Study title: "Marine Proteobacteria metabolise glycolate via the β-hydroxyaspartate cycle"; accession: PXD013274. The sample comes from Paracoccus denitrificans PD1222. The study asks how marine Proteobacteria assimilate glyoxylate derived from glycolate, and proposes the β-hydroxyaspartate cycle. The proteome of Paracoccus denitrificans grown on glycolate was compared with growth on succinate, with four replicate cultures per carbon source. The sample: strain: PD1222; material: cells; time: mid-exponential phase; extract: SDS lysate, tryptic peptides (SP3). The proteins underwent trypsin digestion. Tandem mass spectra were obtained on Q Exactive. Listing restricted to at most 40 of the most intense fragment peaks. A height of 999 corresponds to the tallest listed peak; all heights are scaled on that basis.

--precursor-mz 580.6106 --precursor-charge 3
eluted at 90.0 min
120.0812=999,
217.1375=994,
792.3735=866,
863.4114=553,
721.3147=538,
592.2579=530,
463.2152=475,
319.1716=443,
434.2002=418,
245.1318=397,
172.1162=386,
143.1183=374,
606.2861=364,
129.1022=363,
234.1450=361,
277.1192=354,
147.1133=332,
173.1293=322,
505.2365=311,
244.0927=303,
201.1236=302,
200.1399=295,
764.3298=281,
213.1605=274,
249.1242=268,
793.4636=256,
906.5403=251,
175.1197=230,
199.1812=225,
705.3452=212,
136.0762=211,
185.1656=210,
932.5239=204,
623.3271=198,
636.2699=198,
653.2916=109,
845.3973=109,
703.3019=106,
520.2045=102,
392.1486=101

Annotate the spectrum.
120.0812,F immonium
129.1022,y1-H2O
147.1133,y1
173.1293,internal SL-CO
201.1236,internal SL
217.1375,a2
234.1450,y2
244.0927,internal DQ
245.1318,b2
249.1242,internal FE-CO
277.1192,internal FE
392.1486,internal FED
463.2152,y4
520.2045,internal FEDQ
592.2579,y5
636.2699,b5
705.3452,y6
764.3298,b6
792.3735,y7
845.3973,y8-H2O
863.4114,y8

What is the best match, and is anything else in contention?
1. MIFEDQLASLENDSK 99%
Looks chimeric with: STLLHIAGLLDTADSGR (3+, m/z 580.65): y1 175.1197, y3 319.1716, y4 434.2002, y5 505.2365, y6 606.2861, y7 721.3147, b9 906.5403